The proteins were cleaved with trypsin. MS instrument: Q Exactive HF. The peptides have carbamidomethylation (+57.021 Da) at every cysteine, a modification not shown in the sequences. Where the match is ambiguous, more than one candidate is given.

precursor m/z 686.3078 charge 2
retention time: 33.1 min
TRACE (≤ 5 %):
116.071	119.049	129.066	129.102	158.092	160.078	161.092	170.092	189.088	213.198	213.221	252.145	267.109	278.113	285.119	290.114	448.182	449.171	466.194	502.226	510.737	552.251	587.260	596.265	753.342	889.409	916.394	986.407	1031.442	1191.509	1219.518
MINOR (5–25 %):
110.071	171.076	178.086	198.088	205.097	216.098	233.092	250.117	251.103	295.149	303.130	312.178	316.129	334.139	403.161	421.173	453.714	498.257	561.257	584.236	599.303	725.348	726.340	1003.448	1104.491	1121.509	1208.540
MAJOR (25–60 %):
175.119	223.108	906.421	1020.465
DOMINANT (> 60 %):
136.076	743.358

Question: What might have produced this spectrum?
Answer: YSTNYGSTWHR, 99%

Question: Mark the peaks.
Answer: 743.358 y6 | 136.076 imm. Y | 906.421 y7 | 175.119 y1 | 223.108 a2 | 1020.465 y8 | 233.092 b2-H2O | 216.098 internal TN | 312.178 y2 | 1121.509 y9 | 251.103 b2 | 110.071 imm. H | 334.139 b3-H2O | 498.257 y3 | 599.303 y4 | 1208.540 y10 | 250.117 internal NY-CO | 295.149 y2-NH3 | 1104.491 y9-NH3 | 171.076 internal ST-H2O | 198.088 internal TN-H2O | 453.714 y7²⁺ | 561.257 y9²⁺ | 303.130 internal STN | 725.348 y6-H2O | 189.088 internal ST | 1191.509 y10-NH3 | 161.092 internal ST-CO | 502.226 y8-NH3²⁺ | 552.251 y9-H2O²⁺ | 278.113 internal NY | 466.194 b4 | 285.119 internal STN-H2O | 596.265 y10-NH3²⁺ | 449.171 b4-NH3 | 510.737 y8²⁺ | 448.182 b4-H2O | 158.092 y1-NH3

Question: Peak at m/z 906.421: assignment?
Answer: Peak at m/z 906.421, assigned y7: the last 7 residues (YGSTWHR), charge 1+.

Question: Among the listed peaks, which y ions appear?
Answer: y1, y2, y3, y4, y6, y7, y8, y9 and y10.

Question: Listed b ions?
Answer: b2 and b4.

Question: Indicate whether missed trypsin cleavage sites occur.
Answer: There are none.